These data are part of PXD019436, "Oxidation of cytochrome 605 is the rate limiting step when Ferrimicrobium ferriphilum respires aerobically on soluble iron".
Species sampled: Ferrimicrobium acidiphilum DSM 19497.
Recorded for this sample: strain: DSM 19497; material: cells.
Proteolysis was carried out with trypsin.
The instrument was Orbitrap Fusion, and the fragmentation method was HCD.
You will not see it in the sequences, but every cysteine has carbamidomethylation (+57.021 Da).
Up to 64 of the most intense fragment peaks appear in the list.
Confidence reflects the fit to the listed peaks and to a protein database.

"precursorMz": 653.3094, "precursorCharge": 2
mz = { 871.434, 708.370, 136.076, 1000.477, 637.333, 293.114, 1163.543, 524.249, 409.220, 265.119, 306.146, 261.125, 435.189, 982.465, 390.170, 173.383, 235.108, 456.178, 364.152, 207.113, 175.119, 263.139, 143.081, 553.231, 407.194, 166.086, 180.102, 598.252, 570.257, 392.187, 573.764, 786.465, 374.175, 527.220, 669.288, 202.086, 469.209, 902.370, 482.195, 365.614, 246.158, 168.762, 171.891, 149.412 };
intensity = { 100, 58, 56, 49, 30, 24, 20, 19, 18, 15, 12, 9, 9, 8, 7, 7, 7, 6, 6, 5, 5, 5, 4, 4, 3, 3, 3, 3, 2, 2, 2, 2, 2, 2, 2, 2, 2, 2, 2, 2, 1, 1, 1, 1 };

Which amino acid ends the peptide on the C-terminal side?
Residue: arginine (R).

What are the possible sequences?
AAYEYALDYAR (99%)

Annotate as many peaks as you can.
871.434 (y7) | 708.370 (y6) | 136.076 (Imm-Y) | 1000.477 (y8) | 637.333 (y5) | 293.114 (int. YE) | 1163.543 (y9) | 524.249 (y4) | 409.220 (y3) | 265.119 (int. YE-CO) | 306.146 (b3) | 435.189 (b4) | 982.465 (y8-H2O) | 235.108 (int. AY) | 456.178 (int. YEY) | 364.152 (int. AYE) | 207.113 (int. AY-CO) | 175.119 (y1) | 143.081 (b2) | 407.194 (a4) | 598.252 (b5) | 570.257 (a5) | 573.764 (y9-NH3++) | 669.288 (b6) | 246.158 (y2)

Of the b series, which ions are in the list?
b2, b3, b4, b5 and b6.

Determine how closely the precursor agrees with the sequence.
m/z (calc) = 653.3091; error = +0.4 ppm.

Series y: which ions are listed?
y1, y2, y3, y4, y5, y6, y7, y8 and y9.

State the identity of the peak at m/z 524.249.
The identity of the m/z 524.249 peak is y4: the last 4 residues (DYAR), charge 1+.